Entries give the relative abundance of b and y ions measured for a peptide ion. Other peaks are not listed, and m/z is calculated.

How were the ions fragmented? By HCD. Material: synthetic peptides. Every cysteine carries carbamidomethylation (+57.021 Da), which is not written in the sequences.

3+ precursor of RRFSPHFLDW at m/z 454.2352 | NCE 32
205.0972 290 y1
274.1586 26 b4^2+
320.1241 114 y2
391.2144 999 b6^2+
451.2138 91 y7^2+
464.7487 473 b7^2+
521.2907 163 b8^2+
578.8041 450 b9^2+
644.3627 54 b5
781.4216 41 b6

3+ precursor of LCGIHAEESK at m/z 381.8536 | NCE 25
147.1128 56 y1
234.1448 238 y2
274.1220 62 b2
282.1372 5 y5^2+
291.1469 33 b5^2+
326.6654 6 b6^2+
331.1435 68 b3
350.6667 226 y6^2+
363.1874 31 y3
391.1867 10 b7^2+
407.2087 32 y7^2+
435.7194 358 y8^2+
444.2275 8 b4
455.7080 16 b8^2+
492.2300 46 y4
499.2240 5 b9^2+
515.7347 999 y9^2+
563.2672 166 y5
581.2864 6 b5
652.3235 1 b6
700.3260 137 y6
813.4101 16 y7
870.4316 10 y8
910.4088 3 b8

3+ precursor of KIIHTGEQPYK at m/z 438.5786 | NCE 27
147.1128 999 y1
310.1761 424 y2
407.2289 700 y3
411.7032 355 y7^2+
480.2327 517 y8^2+
536.7747 465 y9^2+
584.3115 572 b10^2+
593.3168 669 y10^2+
721.3515 551 y6
822.3992 394 y7

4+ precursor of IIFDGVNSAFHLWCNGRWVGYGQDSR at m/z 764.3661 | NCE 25
175.1190 20 y1
227.1754 408 b2
262.1510 138 y2
374.2438 23 b3
489.2708 19 b4
601.3036 8 b11^2+
645.3607 7 b6
663.3247 10 b17^3+
697.8316 13 y12^2+
713.3306 15 y17^3+
737.0096 8 y18^3+
750.8853 15 b13^2+
759.4036 25 b7
766.0203 21 y19^3+
777.8470 19 y13^2+
782.3428 11 y7
804.0347 81 y20^3+
837.0574 30 y21^3+
856.0646 175 y22^3+
870.8866 40 y14^2+
894.4069 195 y23^3+
927.4286 27 y15^2+
943.4297 999 y24^3+
981.1244 69 y25^3+
995.9581 33 y16^2+
1069.4923 22 y17^2+
1105.0109 14 y18^2+
1148.5269 17 y19^2+
1205.5483 27 y20^2+

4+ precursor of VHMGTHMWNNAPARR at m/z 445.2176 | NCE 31
175.1190 162 y1
237.1346 444 b2
250.1586 53 y4^2+
285.6772 38 y5^2+
332.1552 104 b6^2+
342.6986 37 y6^2+
368.1751 54 b3
372.5224 18 y9^3+
399.7201 301 y7^2+
402.2572 12 y3
418.2087 297 y10^3+
451.8913 117 y11^3+
470.8984 246 y12^3+
492.7597 999 y8^2+
499.3099 160 y4
514.5786 584 y13^3+
526.2442 51 b5
547.7366 18 b9^2+
558.2800 943 y9^2+
560.2649 241 y14^3+
604.7581 14 b10^2+
626.8094 218 y10^2+
663.3032 56 b6
677.3333 63 y11^2+
705.8440 317 y12^2+
771.3643 100 y13^2+
794.3436 14 b7

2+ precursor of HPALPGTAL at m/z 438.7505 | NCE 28
132.1019 999 y1
203.1390 622 y2
210.1237 11 b4^2+
235.1190 409 b2
258.6501 29 b5^2+
287.1608 43 b6^2+
304.1867 22 y3
306.1561 94 b3
337.6847 74 b7^2+
361.2082 15 y4
419.2401 880 b4
458.2609 151 y5
516.2929 20 b5
571.3450 6 y6
573.3143 253 b6
674.3621 590 b7
745.3992 587 b8

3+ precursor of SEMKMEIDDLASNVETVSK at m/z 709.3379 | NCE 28
147.1128 55 y1
217.0819 273 b2
234.1448 214 y2
333.2133 79 y3
348.1224 36 b3
388.7111 18 y7^2+
425.1959 28 b7^2+
432.2271 32 y8^2+
434.2609 189 y4
467.7456 42 y9^2+
476.2173 43 b4
482.7094 50 b8^2+
524.2877 10 y10^2+
540.2228 383 b9^2+
563.3035 402 y5
596.7648 117 b10^2+
607.2578 58 b5
632.2834 60 b11^2+
662.3719 239 y6
675.7994 36 b12^2+
736.3004 183 b6
760.3779 9 y14^2+
776.4149 342 y7
782.3551 52 b14^2+
849.3845 127 b7
863.4469 999 y8
889.9457 10 y16^2+
934.4840 749 y9
955.4659 50 y17^2+
964.4114 120 b8
1047.5681 53 y10
1079.4384 943 b9
1162.5950 39 y11
1192.5225 122 b10
1263.5596 45 b11
1277.6219 22 y12
1350.5916 8 b12

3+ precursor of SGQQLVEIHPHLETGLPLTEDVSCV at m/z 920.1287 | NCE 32
118.0863 33 y1
145.0608 86 b2
273.1194 236 b3
278.1169 999 y2
365.1489 486 y3
401.1779 263 b4
464.2173 21 y4
514.2620 299 b5
613.3304 186 b6
613.8174 46 b11^2+
670.3595 50 b12^2+
708.2869 20 y6
734.8808 67 b13^2+
742.3730 207 b7
785.4046 24 b14^2+
809.3345 21 y7
813.9153 438 b15^2+
855.4570 107 b8
870.4574 871 b16^2+
918.9838 134 b17^2+
975.5258 228 b18^2+
992.5160 266 b9
1019.4714 99 y9
1026.0497 70 b19^2+
1090.5709 27 b20^2+
1148.0845 276 b21^2+
1179.6041 22 y21^2+
1197.6187 52 b22^2+
1226.6277 216 b11
1339.7117 136 b12
1468.7543 92 b13
1569.8020 28 b14
1626.8235 52 b15
1739.9075 390 b16

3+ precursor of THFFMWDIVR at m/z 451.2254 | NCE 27
175.1190 177 y1
239.1139 231 b2
274.1874 288 y2
344.6925 21 y5^2+
386.1823 343 b3
387.2714 512 y3
502.2984 999 y4
533.2507 509 b4
664.2912 368 b5
688.3777 430 y5
965.3975 51 b7

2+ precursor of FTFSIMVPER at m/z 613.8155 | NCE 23
175.1190 10 y1
249.1234 334 b2
372.7073 29 y6^2+
396.1918 52 b3
401.2143 549 y3
483.2238 133 b4
489.7575 202 y8^2+
500.2827 351 y4
540.2813 28 y9^2+
596.3079 109 b5
631.3232 999 y5
727.3484 70 b6
744.4073 287 y6
826.4167 52 b7
831.4393 467 y7
978.5077 536 y8
1079.5554 47 y9